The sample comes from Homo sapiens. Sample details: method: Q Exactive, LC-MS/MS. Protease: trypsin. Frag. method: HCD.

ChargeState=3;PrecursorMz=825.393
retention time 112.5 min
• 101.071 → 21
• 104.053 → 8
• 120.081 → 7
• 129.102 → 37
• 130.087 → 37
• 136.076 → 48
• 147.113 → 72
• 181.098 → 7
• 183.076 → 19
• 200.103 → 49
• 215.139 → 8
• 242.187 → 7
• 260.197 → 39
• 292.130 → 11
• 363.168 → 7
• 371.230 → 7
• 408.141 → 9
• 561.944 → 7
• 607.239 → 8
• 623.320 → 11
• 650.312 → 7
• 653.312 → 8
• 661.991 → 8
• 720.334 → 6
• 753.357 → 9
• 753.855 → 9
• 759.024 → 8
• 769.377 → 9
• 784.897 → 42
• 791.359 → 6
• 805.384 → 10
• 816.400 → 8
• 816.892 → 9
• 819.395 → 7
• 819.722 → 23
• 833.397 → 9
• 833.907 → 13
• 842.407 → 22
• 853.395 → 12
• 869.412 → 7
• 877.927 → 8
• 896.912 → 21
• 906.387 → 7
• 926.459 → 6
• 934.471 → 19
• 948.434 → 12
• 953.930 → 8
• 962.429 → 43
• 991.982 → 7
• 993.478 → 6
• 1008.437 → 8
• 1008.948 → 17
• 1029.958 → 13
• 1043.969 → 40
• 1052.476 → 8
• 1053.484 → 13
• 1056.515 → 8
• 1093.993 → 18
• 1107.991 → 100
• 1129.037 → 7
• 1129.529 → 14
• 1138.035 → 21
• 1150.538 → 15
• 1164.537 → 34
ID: AQYEDIAN[+0.9840]RSRAEAESMYQIK - 0.99
Intensity explained: 81%
Backbone bonds with an ion: 15 of 20
Protein's organism: Homo sapiens
Observed mass: 2473.157 Da
Peak labels:
| m/z | ion |
|---|---|
| 101.07 | imm(Q) |
| 104.05 | imm(M) |
| 129.10 | y(1)-H2O |
| 130.09 | y(1)-NH3 |
| 136.08 | imm(Y) |
| 147.11 | y(1) |
| 183.08 | b(2)-NH3 |
| 200.10 | b(2) |
| 242.19 | y(2)-H2O |
| 260.20 | y(2) |
| 292.13 | int. QY |
| 363.17 | b(3) |
| 371.23 | y(3)-NH3 |
| 408.14 | int. YED |
| 607.24 | b(5) |
| 653.31 | b(11)++ |
| 753.36 | b(13)++ |
| 753.86 | b(13)++ M+1 |
| 759.02 | y(19)+++ |
| 784.90 | y(13)++ |
| 791.36 | b(7) |
| 819.40 | p-H2O+++ |
| 819.72 | p-NH3+++ |
| 833.40 | y(14)-H2O++ |
| 833.91 | y(14)-NH3++ |
| 842.41 | y(14)++ |
| 853.40 | b(15)++ |
| 869.41 | y(15)-NH3++ |
| 877.93 | y(15)++ |
| 896.91 | b(16)++ |
| 906.39 | b(8) |
| 934.47 | y(16)++ |
| 953.93 | b(17)-NH3++ |
| 962.43 | b(17)++ |
| 991.98 | y(17)++ |
| 1043.97 | b(18)++ |
| 1056.52 | y(18)++ |
| 1107.99 | b(19)++ |
| 1129.04 | y(19)-H2O++ |
| 1129.53 | y(19)-NH3++ |
| 1138.04 | y(19)++ |
| 1164.54 | b(20)++ |